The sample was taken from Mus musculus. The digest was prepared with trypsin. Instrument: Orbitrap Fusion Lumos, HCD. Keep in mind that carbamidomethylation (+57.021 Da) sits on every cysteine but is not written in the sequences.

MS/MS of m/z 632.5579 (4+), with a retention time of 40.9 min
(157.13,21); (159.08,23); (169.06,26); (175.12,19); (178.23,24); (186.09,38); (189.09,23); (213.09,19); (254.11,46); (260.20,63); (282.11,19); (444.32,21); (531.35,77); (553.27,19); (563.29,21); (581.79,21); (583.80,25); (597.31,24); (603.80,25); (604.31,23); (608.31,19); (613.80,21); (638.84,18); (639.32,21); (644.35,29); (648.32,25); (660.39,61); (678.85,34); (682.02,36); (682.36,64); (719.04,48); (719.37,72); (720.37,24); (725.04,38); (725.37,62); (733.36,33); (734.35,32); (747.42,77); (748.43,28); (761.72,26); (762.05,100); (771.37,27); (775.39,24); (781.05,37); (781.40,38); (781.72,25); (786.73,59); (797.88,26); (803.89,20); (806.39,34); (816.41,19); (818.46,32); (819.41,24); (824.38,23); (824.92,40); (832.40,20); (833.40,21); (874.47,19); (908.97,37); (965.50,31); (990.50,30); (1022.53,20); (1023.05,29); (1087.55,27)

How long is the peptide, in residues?
24 residues long.

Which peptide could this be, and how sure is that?
AGQENIS(ph)VSKRDTAGDASESALLK
Match confidence: 95%

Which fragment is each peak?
[(747.42, "y7"), (531.35, "y5"), (260.20, "y2"), (660.39, "y6"), (824.92, "y16^2"), (781.40, "y15^2"), (908.97, "y18-H3PO4^2"), (806.39, "b16-H3PO4^2"), (818.46, "y8"), (965.50, "y19-H3PO4^2"), (990.50, "y10"), (797.88, "b15^2"), (819.41, "y23^3"), (720.37, "b14-H3PO4^2"), (581.79, "y12^2"), (444.32, "y4"), (639.32, "y13^2"), (1022.53, "y20-H3PO4^2"), (874.47, "y17^2"), (816.41, "y16-NH3^2")]

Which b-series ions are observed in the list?
b15.

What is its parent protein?
Sodium/potassium-transporting ATPase subunit alpha-2 (Atp1a2, Q6PIE5), residues 433 to 456.